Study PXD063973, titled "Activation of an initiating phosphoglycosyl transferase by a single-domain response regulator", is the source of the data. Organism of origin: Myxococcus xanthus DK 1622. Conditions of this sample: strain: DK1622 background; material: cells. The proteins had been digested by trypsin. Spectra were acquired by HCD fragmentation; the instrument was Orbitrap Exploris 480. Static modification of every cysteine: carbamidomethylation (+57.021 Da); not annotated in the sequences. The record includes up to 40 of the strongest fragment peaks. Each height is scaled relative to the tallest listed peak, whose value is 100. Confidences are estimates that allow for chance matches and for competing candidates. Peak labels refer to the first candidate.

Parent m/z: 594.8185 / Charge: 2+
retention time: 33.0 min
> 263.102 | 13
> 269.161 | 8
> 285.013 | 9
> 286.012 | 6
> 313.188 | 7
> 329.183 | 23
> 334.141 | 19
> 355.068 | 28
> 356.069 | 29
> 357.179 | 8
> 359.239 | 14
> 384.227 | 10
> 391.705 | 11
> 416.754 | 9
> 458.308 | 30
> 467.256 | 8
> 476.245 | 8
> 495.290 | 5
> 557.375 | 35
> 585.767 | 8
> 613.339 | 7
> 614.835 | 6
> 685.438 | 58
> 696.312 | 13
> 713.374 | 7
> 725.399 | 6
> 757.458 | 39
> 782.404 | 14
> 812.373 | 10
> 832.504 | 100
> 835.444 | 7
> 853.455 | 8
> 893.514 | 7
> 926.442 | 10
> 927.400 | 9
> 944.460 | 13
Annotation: 476.245 y4 | 313.188 b4 | 384.227 b5 +A | 713.374 b8 +TLD | 944.460 b10 +CA | 467.256 b6-H2O | 926.442 b10-H2O
Candidate peptides:
  IGAAATLDCAIL, probability 0.80
Measured neutral mass: 1187.622 Da